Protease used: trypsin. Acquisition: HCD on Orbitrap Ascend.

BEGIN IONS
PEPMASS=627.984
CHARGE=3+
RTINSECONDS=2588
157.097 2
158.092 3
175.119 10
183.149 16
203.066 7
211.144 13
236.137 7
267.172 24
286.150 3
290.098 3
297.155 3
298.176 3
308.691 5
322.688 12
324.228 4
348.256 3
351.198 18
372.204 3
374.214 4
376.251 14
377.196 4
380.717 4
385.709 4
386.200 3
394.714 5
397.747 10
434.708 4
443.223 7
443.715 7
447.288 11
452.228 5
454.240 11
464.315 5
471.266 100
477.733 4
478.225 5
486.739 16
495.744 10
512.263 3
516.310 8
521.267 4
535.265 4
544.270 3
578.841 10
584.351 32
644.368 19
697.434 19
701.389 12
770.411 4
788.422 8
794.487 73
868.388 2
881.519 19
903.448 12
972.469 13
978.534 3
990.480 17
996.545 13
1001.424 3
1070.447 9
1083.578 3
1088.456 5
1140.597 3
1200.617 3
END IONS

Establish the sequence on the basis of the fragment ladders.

At charge 3+, a precursor m/z of 627.984 gives a neutral mass of 1880.930 Da.

The y ions, taken from the C-terminus, build up from water plus a proton (19.018):
y1 175.119: +156.101 = R
y3 374.214: +199.095 = a gap, perhaps A + Q
y4 471.266: +97.052 = P
y5 584.351: +113.085 = L/I
y6 697.434: +113.083 = L/I
y7 794.487: +97.053 = P
y8 881.519: +87.032 = S
y9 996.545: +115.026 = D
y10 1083.578: +87.033 = S
y11 1140.597: +57.019 = G
Last y -> MH+ (whole peptide): 741.34 = an unassigned stretch

b series, N-terminal end first, starting from the mass of a proton (1.007):
b1 376.251: +375.244 = A with the terminal +304.21
b2 447.288: +71.037 = A
b? 1001.424: +554.136 = an unassigned stretch
b? 1088.456: +87.032 = S

Given the precursor mass, the b ion at 447.288 and the y ion at 1140.597 break bonds that are 295.06 apart: an unassigned stretch

Reading, N- to C-terminus: (tmtpro)-AA[295.06 Da]GSDSPLLP[199.095 Da]R (unresolved stretches are given as masses). Each L may be isoleucine.

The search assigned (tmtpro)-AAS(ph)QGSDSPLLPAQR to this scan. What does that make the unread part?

The gap of 295.06 is S(ph)Q, calculated 295.057.
The gap of 199.095 is AQ, calculated 199.096.
Its calculated mass is 1880.932 Da, and the precursor gives 1880.930.

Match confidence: 99%
Marked peaks:
* 158.092 = y1-NH3
* 175.119 = y1
* 183.149 = PL-CO internal
* 203.066 = SD internal
* 211.144 = PL internal
* 236.137 = y4^2+
* 286.150 = y2-NH3
* 290.098 = SDS internal
* 297.155 = PAQ internal
* 298.176 = SPL internal
* 324.228 = PLL internal
* 348.256 = a1
* 374.214 = y3
* 376.251 = b1
* 397.747 = y7^2+
* 447.288 = b2
* 454.240 = y4-NH3
* 471.266 = y4
* 516.310 = b3-H3PO4
* 584.351 = y5
* 644.368 = b4-H3PO4
* 697.434 = y6
* 701.389 = b5-H3PO4
* 788.422 = b6-H3PO4
* 794.487 = y7
* 868.388 = b6-H2O
* 881.519 = y8
* 903.448 = b7-H3PO4
* 978.534 = y9-H2O
* 990.480 = b8-H3PO4
* 996.545 = y9
* 1001.424 = b7
* 1070.447 = b8-H2O
* 1083.578 = y10
* 1088.456 = b8
* 1140.597 = y11
* 1200.617 = b10-H3PO4